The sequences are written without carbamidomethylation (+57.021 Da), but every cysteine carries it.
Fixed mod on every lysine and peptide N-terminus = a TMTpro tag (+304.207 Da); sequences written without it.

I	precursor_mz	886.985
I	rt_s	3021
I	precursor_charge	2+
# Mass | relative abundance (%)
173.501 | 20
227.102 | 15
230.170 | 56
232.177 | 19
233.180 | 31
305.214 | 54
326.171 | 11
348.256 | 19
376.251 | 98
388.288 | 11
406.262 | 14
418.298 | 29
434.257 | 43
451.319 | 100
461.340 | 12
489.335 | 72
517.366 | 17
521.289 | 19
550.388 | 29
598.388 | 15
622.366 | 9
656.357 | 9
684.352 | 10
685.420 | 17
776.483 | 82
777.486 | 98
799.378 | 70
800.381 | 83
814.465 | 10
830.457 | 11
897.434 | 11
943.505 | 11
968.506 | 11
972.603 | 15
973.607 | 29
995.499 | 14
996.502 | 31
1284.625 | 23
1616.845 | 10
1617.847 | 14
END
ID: ALPEDEESFK
Confidence: 99%
Calculated monoisotopic mass: 1771.9489 Da; Bond coverage: 7 of 9; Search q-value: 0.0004; Protein match: A-kinase anchoring protein 9 (Akap9, A0A0G2K548); Protein positions: 2340-2349; Order taken from the database: P3-D5
Ion assignments:
  305.214 cleaved tag
  348.256 a1
  376.251 b1
  451.319 y1
  461.340 a2
  489.335 b2
  598.388 y2
  685.420 y3
  814.465 y4
  830.457 b5
  943.505 y5
  1284.625 y8
Looks chimeric with: ESYDPVPEVK/2 at m/z 885.99, with b2 521.289, y2 550.388, b3 684.352, y4 776.483, b4 799.378, y6 972.603, b6 995.499

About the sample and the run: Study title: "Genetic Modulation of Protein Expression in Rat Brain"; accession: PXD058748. Sample species: Rattus norvegicus. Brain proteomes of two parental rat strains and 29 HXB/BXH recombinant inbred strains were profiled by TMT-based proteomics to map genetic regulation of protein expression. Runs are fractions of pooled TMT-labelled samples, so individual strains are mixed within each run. Sample conditions: material: whole brain. The sample was digested using trypsin. The measurements used Orbitrap Fusion as the mass spectrometer and HCD for fragmentation.